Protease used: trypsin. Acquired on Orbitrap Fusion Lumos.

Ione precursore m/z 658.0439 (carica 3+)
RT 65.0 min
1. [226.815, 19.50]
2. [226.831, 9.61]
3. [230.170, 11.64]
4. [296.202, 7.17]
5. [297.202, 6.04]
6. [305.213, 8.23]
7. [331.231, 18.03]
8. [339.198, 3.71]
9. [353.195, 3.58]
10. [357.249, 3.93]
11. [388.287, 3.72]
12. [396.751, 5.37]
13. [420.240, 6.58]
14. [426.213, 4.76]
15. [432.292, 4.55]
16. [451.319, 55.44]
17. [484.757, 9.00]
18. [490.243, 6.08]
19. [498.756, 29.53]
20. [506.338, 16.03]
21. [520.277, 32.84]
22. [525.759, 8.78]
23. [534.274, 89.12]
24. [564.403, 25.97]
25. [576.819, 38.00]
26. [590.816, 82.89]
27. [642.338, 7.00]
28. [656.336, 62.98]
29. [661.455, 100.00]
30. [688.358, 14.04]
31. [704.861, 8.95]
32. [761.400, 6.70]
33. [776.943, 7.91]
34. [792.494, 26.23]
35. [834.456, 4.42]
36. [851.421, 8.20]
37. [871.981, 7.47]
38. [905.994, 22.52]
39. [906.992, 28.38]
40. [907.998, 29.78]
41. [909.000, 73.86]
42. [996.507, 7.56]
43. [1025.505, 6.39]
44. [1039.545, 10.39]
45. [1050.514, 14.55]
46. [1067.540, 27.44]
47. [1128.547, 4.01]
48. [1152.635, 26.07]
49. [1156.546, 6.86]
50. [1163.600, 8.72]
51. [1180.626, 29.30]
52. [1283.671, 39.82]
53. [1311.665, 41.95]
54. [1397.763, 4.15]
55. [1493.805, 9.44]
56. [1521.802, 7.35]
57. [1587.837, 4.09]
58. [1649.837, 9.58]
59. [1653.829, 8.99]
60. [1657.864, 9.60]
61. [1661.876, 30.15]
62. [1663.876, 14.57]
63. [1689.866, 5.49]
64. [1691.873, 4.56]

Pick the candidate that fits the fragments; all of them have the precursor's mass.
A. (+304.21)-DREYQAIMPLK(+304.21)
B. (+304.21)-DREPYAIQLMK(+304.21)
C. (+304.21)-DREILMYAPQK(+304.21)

Final answer: A, (+304.21)-DREYQAIMPLK(+304.21). The b and y ion matches total 20 for A, 6 for B and 6 for C.

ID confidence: firm, 99%
Ion assignments:
* 305.213 = tag ion
* 331.231 = y3++
* 353.195 = b3++
* 396.751 = y4++
* 420.240 = b1+
* 426.213 = b4-NH3++
* 451.319 = y1+
* 490.243 = b5-NH3++
* 498.756 = b5++
* 525.759 = b6-NH3++
* 534.274 = b6++
* 564.403 = y2+
* 590.816 = b7++
* 656.336 = b8++
* 661.455 = y3+
* 688.358 = b3-NH3+
* 704.861 = b9++
* 761.400 = b10++
* 776.943 = y10++
* 792.494 = y4+
* 851.421 = b4-NH3+
* 996.507 = b5+
* 1039.545 = a6+
* 1050.514 = b6-NH3+
* 1067.540 = b6+
* 1152.635 = a7+
* 1163.600 = b7-NH3+
* 1180.626 = b7+
* 1283.671 = a8+
* 1311.665 = b8+
* 1493.805 = a10+
* 1521.802 = b10+